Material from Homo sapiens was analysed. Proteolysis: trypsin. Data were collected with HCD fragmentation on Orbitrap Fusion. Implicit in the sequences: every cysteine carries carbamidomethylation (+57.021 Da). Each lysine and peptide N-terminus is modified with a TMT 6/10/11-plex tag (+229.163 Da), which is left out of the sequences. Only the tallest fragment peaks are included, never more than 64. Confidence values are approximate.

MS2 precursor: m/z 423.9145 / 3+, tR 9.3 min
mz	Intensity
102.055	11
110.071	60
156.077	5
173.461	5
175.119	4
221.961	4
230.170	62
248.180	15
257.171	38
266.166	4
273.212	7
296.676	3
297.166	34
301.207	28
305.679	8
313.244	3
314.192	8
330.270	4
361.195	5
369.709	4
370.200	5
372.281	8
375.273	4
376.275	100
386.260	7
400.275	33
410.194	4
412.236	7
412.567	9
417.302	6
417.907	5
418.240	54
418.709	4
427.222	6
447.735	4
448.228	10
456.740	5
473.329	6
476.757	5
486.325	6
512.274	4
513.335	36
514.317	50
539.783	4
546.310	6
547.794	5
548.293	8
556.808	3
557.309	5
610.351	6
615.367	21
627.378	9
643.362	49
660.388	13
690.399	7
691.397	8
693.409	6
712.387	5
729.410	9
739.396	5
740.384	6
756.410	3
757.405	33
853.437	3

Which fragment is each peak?
y1 +K at 376.275, y2 +H at 513.335, y2 2+ at 257.171, y3 +N at 627.378, y3 2+ at 314.192, b1 +A at 301.207, b2 +V at 400.275, b3 +N at 514.317, b4 +E at 643.362, b5 +N at 757.405, b6 2+ +H at 447.735, y3-NH3 at 610.351, y3-NH3 2+ at 305.679, y4-H2O 2+ at 369.709, y4-NH3 2+ at 370.200, y5-NH3 at 853.437, y5-NH3 2+ at 427.222, y6-NH3 2+ at 476.757, b5-H2O at 739.396, b5-NH3 at 740.384, a1 at 273.212, a2 at 372.281, a3 at 486.325, a4 at 615.367, a5 at 729.410, p-H2O 3+ at 417.907, p-NH3 3+ at 418.240, E immonium at 102.055, H immonium at 110.071, whole tag at 230.170

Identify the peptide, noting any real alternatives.
AVNENHK
Chance of being right: 99%
Not ruled out: nothing close